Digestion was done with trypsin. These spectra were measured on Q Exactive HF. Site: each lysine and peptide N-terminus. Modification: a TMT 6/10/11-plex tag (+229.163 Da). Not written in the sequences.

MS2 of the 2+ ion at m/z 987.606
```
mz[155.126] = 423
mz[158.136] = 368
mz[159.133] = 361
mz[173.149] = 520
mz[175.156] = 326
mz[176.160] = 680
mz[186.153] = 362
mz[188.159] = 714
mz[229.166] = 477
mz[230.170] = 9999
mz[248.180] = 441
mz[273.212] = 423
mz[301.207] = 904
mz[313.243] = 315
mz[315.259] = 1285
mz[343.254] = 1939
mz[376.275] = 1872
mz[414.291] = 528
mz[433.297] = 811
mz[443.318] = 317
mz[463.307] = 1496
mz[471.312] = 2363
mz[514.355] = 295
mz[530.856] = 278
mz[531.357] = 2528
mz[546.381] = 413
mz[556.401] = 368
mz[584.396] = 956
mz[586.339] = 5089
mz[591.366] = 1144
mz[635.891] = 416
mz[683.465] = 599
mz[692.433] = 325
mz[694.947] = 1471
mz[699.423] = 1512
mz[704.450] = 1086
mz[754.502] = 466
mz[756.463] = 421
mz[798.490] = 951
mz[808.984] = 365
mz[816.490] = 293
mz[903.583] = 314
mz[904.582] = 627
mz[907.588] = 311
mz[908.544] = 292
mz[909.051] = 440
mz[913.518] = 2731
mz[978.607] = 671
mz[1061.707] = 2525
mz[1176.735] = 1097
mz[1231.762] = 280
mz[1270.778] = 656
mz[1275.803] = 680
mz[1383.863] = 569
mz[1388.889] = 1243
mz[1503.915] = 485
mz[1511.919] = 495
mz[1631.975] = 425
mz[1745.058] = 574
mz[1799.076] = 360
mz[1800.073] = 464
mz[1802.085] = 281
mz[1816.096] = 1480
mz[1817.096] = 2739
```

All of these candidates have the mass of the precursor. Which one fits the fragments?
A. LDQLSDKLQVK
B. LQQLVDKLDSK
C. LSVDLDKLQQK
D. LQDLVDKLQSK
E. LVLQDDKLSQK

The peptide is LQDLVDKLQSK (D).

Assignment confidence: 99%
Labelled peaks: 230.170 is whole tag; 586.339 is b3; 913.518 is b6; 531.357 is y5 2+; 1061.707 is y5; 471.312 is b2; 343.254 is b1; 376.275 is y1; 699.423 is b4; 463.307 is y2; 694.947 is y8 2+; 315.259 is a1; 1388.889 is y8; 591.366 is y3; 1176.735 is y6; 704.450 is y4; 798.490 is b5; 1275.803 is y7; 978.607 is prec-H2O 2+; 1270.778 is b7; 1383.863 is b8; 1511.919 is b9; 1503.915 is y9; 1631.975 is y10; 756.463 is b9 2+; 635.891 is b7 2+; 692.433 is b8 2+; 443.318 is a2; 816.490 is y10 2+
Another precursor seems to contribute: ALGIVAATGVNTEIGK [z=2] - 414.291 is b2; 433.297 is y2; 546.381 is y3; 584.396 is b4; 683.465 is b5; 754.502 is b6